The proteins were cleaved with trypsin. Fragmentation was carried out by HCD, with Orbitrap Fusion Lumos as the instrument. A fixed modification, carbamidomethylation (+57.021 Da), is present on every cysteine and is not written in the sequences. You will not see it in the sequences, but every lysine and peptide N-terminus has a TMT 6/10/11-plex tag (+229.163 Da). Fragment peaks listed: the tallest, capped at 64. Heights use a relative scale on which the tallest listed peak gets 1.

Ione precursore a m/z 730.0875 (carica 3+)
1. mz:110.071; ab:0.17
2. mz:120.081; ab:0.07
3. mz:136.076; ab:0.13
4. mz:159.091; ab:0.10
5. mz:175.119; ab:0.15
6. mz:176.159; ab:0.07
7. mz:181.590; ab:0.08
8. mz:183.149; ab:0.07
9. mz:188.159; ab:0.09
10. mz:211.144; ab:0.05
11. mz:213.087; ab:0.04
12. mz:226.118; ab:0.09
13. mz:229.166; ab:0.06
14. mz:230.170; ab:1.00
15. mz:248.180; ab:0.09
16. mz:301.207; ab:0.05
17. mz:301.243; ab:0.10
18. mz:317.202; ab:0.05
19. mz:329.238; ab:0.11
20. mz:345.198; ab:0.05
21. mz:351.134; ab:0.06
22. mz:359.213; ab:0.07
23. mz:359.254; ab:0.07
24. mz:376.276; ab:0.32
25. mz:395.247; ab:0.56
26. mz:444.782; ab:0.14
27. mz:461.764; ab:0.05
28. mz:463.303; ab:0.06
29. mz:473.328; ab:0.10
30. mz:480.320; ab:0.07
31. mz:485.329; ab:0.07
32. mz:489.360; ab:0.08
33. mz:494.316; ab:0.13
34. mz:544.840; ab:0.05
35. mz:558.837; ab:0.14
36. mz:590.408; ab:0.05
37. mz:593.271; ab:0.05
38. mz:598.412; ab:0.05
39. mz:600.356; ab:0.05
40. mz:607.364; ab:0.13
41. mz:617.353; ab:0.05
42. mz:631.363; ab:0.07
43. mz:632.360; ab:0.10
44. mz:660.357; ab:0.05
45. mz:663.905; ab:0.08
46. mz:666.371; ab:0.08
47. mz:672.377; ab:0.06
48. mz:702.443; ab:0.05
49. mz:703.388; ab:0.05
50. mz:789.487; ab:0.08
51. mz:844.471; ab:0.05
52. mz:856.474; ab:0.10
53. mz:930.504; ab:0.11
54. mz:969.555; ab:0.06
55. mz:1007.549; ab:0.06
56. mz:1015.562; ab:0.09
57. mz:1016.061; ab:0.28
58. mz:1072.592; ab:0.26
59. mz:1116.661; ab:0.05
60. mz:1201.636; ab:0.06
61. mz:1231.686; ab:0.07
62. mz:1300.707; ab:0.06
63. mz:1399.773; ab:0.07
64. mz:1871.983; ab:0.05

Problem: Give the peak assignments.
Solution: 593.271 y4; 1072.592 y8; 1201.636 y9 +E; 1300.707 y10 +V; 1399.773 y11 +V; 317.202 b1 +S; 789.487 b3 +KD; 395.247 b3 2+; 444.782 b4 2+ +V; 494.316 b5 2+ +V; 1116.661 b6 +E; 558.837 b6 2+; 607.364 b7 2+ +P; 663.905 b8 2+ +L; 136.076 imm. Y; 159.091 imm. W; 230.170 tag ion

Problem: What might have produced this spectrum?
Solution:
- SKDVVEPLLRPQWY 99%